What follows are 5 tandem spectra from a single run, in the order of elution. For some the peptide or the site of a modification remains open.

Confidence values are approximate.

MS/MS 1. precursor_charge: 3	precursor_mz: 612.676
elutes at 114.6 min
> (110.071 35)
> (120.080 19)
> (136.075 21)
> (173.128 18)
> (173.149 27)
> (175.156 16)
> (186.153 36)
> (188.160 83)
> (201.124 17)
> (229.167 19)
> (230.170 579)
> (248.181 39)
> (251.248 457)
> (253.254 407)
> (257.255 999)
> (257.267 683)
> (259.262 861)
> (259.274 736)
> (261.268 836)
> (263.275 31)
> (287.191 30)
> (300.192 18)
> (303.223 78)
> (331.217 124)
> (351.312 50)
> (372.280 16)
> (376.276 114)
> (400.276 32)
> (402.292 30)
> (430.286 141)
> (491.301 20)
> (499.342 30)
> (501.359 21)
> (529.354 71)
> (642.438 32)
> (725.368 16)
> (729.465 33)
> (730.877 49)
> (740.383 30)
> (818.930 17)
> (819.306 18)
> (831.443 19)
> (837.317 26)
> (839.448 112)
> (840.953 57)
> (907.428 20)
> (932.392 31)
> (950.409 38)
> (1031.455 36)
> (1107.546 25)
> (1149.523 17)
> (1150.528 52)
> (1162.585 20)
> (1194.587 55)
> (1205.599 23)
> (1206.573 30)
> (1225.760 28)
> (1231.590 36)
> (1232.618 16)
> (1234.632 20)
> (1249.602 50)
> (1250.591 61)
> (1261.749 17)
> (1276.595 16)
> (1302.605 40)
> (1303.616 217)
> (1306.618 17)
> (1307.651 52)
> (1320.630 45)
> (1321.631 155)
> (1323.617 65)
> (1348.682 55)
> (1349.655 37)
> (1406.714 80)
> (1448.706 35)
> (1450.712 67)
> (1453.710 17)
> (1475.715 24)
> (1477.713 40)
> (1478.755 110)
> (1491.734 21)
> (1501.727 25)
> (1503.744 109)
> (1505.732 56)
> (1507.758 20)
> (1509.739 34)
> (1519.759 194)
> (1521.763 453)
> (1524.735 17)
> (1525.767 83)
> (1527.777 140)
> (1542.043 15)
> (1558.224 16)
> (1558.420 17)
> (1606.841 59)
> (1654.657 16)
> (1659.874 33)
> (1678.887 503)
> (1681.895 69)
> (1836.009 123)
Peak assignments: y1 at 376.276; y6 at 907.428; y8 at 1107.546; y9 at 1194.587; y10 at 1307.651; b1 at 331.217; b2 at 430.286; b3 at 529.354; b4 at 642.438; b5 at 729.465; a1 at 303.223; a2 at 402.292; a3 at 501.359; precursor at 1836.009; imm(Y) at 136.075; cleaved tag at 230.170
Assignment: [TMT6plex]-TVVLSTVSSGYDK[TMT6plex] with a sodium ion in place of a proton (+21.982 Da) (unlocalised)
How sure: 0.30
Competing matches: none

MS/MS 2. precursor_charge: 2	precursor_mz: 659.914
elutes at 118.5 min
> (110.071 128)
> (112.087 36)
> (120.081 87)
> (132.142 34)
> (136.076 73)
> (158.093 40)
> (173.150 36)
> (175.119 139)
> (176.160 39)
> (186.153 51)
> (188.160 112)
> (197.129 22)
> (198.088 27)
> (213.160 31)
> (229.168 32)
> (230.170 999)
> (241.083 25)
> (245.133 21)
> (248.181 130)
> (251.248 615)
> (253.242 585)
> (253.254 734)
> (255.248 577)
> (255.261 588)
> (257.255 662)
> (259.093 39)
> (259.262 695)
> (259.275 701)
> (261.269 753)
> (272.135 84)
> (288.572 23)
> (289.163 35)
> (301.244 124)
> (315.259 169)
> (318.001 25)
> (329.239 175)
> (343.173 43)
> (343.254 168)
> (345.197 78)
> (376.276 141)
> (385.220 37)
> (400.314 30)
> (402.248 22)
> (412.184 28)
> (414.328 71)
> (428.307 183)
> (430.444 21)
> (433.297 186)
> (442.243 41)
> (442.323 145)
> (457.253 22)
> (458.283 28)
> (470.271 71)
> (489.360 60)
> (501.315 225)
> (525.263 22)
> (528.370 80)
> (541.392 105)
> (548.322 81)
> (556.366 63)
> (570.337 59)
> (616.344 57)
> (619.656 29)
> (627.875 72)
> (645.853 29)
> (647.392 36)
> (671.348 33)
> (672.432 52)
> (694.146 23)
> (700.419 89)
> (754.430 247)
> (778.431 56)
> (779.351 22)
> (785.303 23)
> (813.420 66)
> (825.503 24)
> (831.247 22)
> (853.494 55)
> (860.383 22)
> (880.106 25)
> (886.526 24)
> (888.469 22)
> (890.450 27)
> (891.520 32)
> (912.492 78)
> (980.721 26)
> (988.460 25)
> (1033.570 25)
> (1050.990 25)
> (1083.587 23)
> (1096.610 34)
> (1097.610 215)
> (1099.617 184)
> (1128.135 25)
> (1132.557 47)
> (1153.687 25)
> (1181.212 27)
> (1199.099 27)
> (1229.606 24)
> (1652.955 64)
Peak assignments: y1 at 376.276; y2 at 433.297; y3 at 548.322; y4 at 647.392; y5 at 778.431; y6 at 891.520; b1 at 329.239; b2 at 428.307; b3 at 541.392; b4 at 672.432; b6 at 886.526; a1 at 301.244; a2 at 400.314; cleaved tag at 230.170
Assignment: [TMT6plex]-VVIMVN[Deamidated]GK[TMT6plex]
How sure: 0.90
Competing matches: none
PTMs: a TMT 6/10/11-plex tag on the N-terminus, deamidation on N6 and a TMT 6/10/11-plex tag on K8
Molecular formula: C54[13C]8H109N11[15N]2O15S
Calculated mass: 1317.8096 Da
Bond coverage: 7 of 7
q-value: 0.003

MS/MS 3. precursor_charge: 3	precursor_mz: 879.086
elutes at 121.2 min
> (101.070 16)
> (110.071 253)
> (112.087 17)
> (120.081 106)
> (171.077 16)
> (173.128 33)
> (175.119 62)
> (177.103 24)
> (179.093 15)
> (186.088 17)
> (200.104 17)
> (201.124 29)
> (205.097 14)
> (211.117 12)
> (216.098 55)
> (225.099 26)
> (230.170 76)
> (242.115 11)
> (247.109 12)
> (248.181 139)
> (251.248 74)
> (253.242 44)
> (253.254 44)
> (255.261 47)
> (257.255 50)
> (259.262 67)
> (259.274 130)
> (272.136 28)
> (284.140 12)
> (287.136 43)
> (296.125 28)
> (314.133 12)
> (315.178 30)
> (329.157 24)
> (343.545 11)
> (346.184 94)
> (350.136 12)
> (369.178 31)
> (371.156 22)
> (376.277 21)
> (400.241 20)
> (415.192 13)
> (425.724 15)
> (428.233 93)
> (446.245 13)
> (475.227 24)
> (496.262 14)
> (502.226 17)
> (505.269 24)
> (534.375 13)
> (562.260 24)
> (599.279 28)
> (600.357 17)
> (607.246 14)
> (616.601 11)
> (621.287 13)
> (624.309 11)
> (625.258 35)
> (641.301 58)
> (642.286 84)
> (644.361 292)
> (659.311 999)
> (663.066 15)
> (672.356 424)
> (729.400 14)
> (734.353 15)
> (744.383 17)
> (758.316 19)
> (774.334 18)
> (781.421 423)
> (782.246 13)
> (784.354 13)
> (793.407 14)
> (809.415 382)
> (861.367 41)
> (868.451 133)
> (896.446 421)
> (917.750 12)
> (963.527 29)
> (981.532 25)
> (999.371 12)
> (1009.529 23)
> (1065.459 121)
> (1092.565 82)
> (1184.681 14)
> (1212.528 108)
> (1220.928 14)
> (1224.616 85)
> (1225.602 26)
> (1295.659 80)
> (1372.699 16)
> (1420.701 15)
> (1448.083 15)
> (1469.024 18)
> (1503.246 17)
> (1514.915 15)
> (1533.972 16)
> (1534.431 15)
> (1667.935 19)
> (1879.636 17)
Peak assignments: y1 at 175.119; y3 at 346.184; y4 at 475.227; y5 at 562.260; y6 at 659.311; y7 at 774.334; y8 at 861.367; y10 at 1065.459; y11 at 1212.528; b2 at 428.233; b4 at 672.356; b5 at 809.415; b6 at 896.446; b7 at 1009.529; b7++ at 505.269; b9 at 1224.616; b10 at 1295.659; y2-NH3 at 272.136; y3-NH3 at 329.157; y6-H2O at 641.301; y6-NH3 at 642.286; b7-H2O++ at 496.262; b8-H2O at 1092.565; a2 at 400.241; a4 at 644.361; a5 at 781.421; a6 at 868.451; a7 at 981.532; int(SI-CO) at 173.128; int(FG-CO) at 177.103; int(NA) at 186.088; int(AQ) at 200.104; int(SI) at 201.124; int(FG) at 205.097; int(TN) at 216.098; int(HS) at 225.099; int(TNA) at 287.136; int(PSE-H2O) at 296.125; int(PSE) at 314.133; int(FSD) at 350.136; int(PSEG) at 371.156; int(TNAQ) at 415.192; imm(Q) at 101.070; imm(H) at 110.071; imm(R-NH3) at 112.087; imm(F) at 120.081; cleaved tag at 230.170
Assignment: [TMT6plex]-Q[Ammonia-loss]SPFHSITNAQFGFSDPSEGNR
How sure: 0.75
Competing matches: none

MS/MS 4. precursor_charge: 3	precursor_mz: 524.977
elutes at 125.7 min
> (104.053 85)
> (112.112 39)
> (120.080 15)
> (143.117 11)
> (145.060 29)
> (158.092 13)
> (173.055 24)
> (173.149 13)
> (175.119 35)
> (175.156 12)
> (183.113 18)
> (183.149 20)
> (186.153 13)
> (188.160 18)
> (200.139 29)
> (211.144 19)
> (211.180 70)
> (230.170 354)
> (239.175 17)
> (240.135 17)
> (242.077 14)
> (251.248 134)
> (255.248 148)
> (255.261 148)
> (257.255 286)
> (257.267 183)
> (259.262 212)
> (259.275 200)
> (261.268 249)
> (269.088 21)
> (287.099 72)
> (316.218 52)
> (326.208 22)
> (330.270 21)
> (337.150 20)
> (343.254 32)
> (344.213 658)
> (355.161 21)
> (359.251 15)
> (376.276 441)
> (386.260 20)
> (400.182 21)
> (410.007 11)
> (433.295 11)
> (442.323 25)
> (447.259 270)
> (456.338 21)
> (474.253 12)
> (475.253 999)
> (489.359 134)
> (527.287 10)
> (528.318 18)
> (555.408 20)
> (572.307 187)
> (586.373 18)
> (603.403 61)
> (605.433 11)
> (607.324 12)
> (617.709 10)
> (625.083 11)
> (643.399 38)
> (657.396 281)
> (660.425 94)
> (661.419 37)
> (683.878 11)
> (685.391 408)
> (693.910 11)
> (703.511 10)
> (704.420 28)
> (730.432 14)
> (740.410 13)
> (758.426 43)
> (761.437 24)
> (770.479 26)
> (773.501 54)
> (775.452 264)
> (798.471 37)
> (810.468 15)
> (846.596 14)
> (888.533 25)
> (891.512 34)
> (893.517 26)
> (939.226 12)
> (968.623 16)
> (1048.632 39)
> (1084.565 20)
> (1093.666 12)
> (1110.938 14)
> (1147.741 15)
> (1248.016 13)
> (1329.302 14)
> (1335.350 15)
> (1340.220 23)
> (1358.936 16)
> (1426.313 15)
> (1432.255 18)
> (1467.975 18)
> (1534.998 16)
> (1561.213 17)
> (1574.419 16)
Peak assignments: y1 at 376.276; y2 at 489.359; y3 at 603.403; y4 at 660.425; y5 at 775.452; y6 at 888.533; b1 at 344.213; b2 at 475.253; b3 at 572.307; b4 at 685.391; b5 at 798.471; b8 at 1084.565; y1-NH3 at 359.251; y3-NH3 at 586.373; y4-NH3 at 643.399; y5-NH3 at 758.426; a1 at 316.218; a2 at 447.259; a4 at 657.396; a5 at 770.479; int(N[Deamidated]G-CO) at 145.060; int(N[Deamidated]G) at 173.055; int(PL-CO) at 183.149; int(PL) at 211.144; int(N[Deamidated]GN) at 287.099; int(IN[Deamidated]GN) at 400.182; imm(M) at 104.053; cleaved tag at 230.170
Assignment: [TMT6plex]-NMPLIN[Deamidated]GNLK[TMT6plex]
How sure: 0.99
Competing matches: none
PTMs: a TMT 6/10/11-plex tag on the N-terminus, deamidation on N6 and a TMT 6/10/11-plex tag on K10
Molecular formula: C64[13C]8H123N15[15N]2O19S
Calculated mass: 1571.9111 Da
Bond coverage: 9 of 9
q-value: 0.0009

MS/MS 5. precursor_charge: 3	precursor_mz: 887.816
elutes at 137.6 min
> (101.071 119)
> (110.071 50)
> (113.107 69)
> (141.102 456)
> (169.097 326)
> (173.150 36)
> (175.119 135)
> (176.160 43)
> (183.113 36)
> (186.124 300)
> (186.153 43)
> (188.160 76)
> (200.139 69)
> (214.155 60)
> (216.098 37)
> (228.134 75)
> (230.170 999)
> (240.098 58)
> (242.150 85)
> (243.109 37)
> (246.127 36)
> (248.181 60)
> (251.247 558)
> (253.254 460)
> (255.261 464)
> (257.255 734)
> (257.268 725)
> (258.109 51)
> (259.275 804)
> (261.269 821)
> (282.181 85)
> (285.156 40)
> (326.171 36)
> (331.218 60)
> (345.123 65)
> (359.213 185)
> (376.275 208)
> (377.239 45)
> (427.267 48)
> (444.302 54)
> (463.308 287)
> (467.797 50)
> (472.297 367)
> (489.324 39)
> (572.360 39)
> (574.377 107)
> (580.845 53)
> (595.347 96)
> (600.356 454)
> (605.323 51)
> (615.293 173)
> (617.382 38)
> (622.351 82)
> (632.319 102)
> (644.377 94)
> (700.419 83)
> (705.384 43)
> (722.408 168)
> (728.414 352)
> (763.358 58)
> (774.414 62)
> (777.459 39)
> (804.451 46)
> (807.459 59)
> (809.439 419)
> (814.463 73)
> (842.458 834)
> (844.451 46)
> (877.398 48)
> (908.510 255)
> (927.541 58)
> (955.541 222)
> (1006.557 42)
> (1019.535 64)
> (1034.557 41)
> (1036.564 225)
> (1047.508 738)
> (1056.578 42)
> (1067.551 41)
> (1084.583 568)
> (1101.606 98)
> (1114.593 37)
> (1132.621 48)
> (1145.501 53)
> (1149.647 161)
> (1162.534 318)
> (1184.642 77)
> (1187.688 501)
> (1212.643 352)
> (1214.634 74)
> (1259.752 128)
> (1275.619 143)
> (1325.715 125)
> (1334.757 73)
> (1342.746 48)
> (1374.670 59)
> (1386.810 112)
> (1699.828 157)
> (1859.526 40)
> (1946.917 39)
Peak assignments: y1 at 175.119; y5 at 632.319; y6 at 763.358; y7 at 877.398; y9 at 1047.508; y10 at 1162.534; y11 at 1275.619; y18++ at 1114.593; b1 at 377.239; b4 at 605.323; b8++ at 644.377; b9 at 1386.810; y5-NH3 at 615.293; y10-NH3 at 1145.501; b15-H2O++ at 1006.557; cleaved tag at 230.170
Assignment: [TMT6plex]-FGGNK[TMT6plex]PEVVLN[Deamidated]GINMPSC[Carbamidomethyl]IR
How sure: 0.90
Competing matches: none
PTMs: a TMT 6/10/11-plex tag on the N-terminus, a TMT 6/10/11-plex tag on K5, deamidation on N11 and carbamidomethylation on C18
Molecular formula: C111[13C]8H195N29[15N]2O33S2
Calculated mass: 2660.4184 Da
Bond coverage: 11 of 19
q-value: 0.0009

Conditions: Material from Mytilus galloprovincialis was analysed. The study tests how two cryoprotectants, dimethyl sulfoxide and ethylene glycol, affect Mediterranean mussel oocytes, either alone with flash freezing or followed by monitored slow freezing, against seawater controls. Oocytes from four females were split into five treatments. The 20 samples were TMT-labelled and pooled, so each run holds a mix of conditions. Recorded for this sample: material: oocytes; multiplexed conditions: seawater control, DMSO 1.5 M, ethylene glycol 1.5 M, each cryoprotectant with flash freezing or monitored slow freezing; fraction: 6. Digestion of the proteins employed trypsin. Instrument = LTQ Orbitrap Elite.